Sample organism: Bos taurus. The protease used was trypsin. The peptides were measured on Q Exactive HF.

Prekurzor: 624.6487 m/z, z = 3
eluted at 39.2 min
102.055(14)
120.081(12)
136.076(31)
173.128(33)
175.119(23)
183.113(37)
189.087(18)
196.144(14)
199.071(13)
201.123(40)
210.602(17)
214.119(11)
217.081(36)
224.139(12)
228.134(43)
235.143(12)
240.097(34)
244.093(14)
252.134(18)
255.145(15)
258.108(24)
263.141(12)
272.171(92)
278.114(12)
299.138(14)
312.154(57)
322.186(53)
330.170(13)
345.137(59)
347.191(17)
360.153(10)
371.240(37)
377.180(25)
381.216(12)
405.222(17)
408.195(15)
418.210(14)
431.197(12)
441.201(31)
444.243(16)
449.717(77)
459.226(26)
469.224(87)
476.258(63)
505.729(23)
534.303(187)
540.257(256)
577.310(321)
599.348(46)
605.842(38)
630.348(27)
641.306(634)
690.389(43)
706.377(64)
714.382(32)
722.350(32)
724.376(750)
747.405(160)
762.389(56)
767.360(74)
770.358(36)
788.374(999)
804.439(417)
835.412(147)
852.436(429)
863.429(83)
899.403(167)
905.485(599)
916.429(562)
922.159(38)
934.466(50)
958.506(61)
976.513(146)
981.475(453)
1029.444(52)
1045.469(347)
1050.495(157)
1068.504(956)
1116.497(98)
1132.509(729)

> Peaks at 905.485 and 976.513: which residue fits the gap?
gap=71.028; residue=alanine (A); residue mass=71.037

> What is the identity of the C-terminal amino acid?
R (arginine).

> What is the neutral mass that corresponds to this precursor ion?
(m/z − 1.00728) × 3 = 1870.924 Da.

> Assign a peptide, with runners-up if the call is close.
INVYYNEATGGK[Formyl]YVPR (fairly confident, 90%)

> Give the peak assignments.
Imm-E (102.055), Imm-Y (136.076), y1 (175.119), b2 (228.134), y2-NH3 (255.145), y2 (272.171), y3 (371.240), NVY internal (377.180), y8-H2O++ (444.243), y4 (534.303), y5 (690.389), y6 (747.405), b6 (767.360), y7 (804.439), y8 (905.485), y9-H2O (958.506), y9 (976.513), b9-H2O (1050.495), b9 (1068.504)

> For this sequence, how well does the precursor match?
Compared with the calculated m/z (624.6477), the error amounts to +1.6 ppm.

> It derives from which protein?
Tubulin beta-4B chain (TUBB4B, Q3MHM5), residues 47 to 62.